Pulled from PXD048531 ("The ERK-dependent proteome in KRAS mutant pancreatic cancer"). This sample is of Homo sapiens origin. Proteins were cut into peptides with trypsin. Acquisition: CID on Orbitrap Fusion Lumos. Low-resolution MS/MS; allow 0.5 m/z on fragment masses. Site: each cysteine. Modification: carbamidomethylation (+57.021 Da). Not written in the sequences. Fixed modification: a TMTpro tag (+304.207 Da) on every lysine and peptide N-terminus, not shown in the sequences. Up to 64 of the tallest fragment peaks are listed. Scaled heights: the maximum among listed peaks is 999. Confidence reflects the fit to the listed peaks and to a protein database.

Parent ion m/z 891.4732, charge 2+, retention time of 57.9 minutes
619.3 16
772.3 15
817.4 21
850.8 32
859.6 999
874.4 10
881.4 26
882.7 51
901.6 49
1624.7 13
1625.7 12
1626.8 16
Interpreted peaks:
901.6 y8
619.3 b3
881.4 b5
Proposed sequence: SQVM[Oxidation]DEATALQLR, good
Modifications: oxidation on M4
Chemical formula: C68[13C]7H129N19[15N]2O26S
Calculated monoisotopic mass: 1780.9314 Da
Precursor mass error: +0.3 ppm
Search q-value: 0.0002
Taxon: Homo sapiens
Order not shown by the fragments: S1-V3, M4-D5, E6-R13